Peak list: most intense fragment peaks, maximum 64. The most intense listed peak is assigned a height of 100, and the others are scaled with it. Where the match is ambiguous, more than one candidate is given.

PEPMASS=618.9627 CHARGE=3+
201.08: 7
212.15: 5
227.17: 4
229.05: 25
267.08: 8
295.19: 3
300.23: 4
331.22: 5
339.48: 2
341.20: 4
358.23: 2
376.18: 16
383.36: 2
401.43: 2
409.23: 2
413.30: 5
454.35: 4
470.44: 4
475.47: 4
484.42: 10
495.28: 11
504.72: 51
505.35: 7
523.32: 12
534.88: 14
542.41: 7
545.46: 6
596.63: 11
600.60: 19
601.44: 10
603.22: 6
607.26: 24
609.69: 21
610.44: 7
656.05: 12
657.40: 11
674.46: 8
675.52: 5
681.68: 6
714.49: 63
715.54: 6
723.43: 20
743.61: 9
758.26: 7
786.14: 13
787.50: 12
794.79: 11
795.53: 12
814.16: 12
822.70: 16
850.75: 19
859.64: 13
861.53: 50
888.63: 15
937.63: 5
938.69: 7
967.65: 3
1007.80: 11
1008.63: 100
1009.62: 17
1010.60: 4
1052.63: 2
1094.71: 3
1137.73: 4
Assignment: HEDTLFSHTLEGFEGK(+8)
P(correct): 99%
Mods: a heavy SILAC label on K16
Formula: C76[13C]6H119N19[15N]2O28
Calculated monoisotopic mass: 1853.8675 Da
Precursor mass error: -0.7 ppm
Share of listed intensity explained: 27%
Protein: Phosphoglucomutase (NWMN_2388, A0A0H3KAD4)
Position in protein: 471-486
Protein's organism: Staphylococcus aureus
Order not shown by the fragments: D3-H8, G12-F13, G15-K16
Peaks accounted for: y2 = 212.15, b2 = 267.08, y3 = 341.20, b8^2 = 484.42, y9-H2O^2 or y9-NH3^2 = 504.72, b9^2 = 534.88, y5 = 545.46, b11^2 = 656.05, y6-NH3 = 657.40, y6 = 674.46, y7 = 787.50, y14^2 = 794.79, b14^2 = 822.70, b15^2 or y15-H2O^2 = 850.75, y15^2 = 859.64, y8 = 888.63

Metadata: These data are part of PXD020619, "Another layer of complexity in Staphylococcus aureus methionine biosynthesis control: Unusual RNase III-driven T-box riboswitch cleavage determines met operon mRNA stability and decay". Source organism: Staphylococcus aureus subsp. aureus str. Newman. Conditions of this sample: strain: Newman; material: cells; medium: chemically defined medium without methionine; treatment: methionine addition after methionine deprivation; dose: 10 mM methionine. Proteolysis was carried out with trypsin. Fragment masses are of low resolution, good to about 0.5 m/z.